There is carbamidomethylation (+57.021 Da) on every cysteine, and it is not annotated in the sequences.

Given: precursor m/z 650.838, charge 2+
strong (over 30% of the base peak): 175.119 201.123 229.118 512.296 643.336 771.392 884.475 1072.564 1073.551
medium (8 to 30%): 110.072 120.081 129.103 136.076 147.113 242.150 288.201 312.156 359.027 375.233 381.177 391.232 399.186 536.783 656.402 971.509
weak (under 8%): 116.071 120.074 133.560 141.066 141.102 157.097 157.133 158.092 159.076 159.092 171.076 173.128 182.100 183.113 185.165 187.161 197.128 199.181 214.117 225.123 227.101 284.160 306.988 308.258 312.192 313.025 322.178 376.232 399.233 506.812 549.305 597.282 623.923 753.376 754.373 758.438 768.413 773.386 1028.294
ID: N[Deamidated]ITSLQMHSLR
Probability: 99%
Elemental formula: C54H93N17O18S; Calculated monoisotopic mass: 1299.6605 Da; Matched intensity: 61%; Protein match: Carbonic anhydrase-related protein 11 (CA11, O75493); Location: 260-270; Protein's organism: Homo sapiens
Fragment assignments:
  175.12 y1
  288.20 y2
  375.23 y3
  512.30 y4
  643.34 y5
  771.39 y6
  884.48 y7
  971.51 y8
  1072.56 y9
  536.78 y9++
  229.12 b2
  158.09 y1-NH3
  753.38 y6-H2O
  754.37 y6-NH3
  312.16 b3-H2O
  399.19 b4-H2O
  201.12 a2
  242.15 internal LQ
  110.07 Imm-H

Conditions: This sample is of Homo sapiens origin. The spectra were recorded with HCD fragmentation.